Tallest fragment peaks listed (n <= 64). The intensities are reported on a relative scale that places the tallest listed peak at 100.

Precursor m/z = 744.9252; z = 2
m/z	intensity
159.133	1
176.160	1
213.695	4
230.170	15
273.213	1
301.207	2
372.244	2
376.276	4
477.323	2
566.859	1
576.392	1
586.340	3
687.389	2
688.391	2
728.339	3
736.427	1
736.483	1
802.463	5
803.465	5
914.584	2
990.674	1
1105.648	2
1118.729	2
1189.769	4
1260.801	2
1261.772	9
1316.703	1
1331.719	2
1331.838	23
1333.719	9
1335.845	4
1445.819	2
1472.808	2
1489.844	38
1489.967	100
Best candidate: (ac)-ADK(tmt)TPGGSQK(tmt)
Reliability: 0.90
Next best: none found
Theoretical neutral mass: 1487.8350 Da | Error: +0.6 ppm | Share of listed intensity explained: 11% | Bond coverage: 3 of 9 | Source protein: U2 snRNP-associated SURP motif-containing protein (U2SURP, O15042) | Location: 2-11 | Residues the ladder does not order: A1-K3, P5-Q9
Identified fragments:
230.170	cleaved tag
376.276	y1
586.340	b3
687.389	b4
802.463	y6

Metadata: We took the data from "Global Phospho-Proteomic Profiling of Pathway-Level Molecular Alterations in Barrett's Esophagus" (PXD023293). Source species: Homo sapiens. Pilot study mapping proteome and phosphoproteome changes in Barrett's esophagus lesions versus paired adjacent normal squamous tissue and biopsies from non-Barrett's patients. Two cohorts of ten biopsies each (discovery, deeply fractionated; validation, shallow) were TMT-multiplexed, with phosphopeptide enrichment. Proteins were digested with trypsin. The peptides were measured on Q Exactive HF-X. Where isotope peaks gave a fragment's charge, it was converted to its singly charged m/z.